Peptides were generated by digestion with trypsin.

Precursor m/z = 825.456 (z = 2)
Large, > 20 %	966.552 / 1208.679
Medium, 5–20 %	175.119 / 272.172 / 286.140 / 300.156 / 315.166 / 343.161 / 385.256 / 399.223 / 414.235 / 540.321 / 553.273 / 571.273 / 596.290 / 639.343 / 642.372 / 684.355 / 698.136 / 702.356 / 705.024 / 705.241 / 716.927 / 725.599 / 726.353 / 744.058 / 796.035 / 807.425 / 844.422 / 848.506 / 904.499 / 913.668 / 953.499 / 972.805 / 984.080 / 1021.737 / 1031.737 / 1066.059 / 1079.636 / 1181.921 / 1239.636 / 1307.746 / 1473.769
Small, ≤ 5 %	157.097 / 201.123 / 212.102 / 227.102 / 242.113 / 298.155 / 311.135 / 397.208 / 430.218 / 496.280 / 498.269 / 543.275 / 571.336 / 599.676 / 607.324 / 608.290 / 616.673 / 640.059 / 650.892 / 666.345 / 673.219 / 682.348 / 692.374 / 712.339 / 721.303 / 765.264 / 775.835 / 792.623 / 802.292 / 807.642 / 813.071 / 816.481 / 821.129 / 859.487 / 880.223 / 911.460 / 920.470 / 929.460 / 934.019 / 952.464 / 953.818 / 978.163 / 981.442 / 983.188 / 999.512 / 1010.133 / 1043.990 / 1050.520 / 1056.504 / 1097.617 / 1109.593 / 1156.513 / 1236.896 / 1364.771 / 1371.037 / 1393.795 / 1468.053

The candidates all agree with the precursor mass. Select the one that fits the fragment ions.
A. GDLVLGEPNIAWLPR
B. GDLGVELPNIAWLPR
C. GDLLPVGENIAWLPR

Answer: B
Series b and y, matched ions: 9 for A, 15 for B and 9 for C.

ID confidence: confident
Matched peaks: 157.10 (GV internal), 175.12 (y1), 212.10 (PN internal), 272.17 (y2), 286.14 (b3), 315.17 (a4), 343.16 (b4), 385.26 (y3), 399.22 (LGVE internal), 540.32 (y9++), 543.28 (a6), 571.27 (b6), 571.34 (y4), 642.37 (y5), 666.35 (b7-H2O), 684.36 (b7), 966.55 (y8), 1079.64 (y9), 1208.68 (y10), 1307.75 (y11), 1364.77 (y12)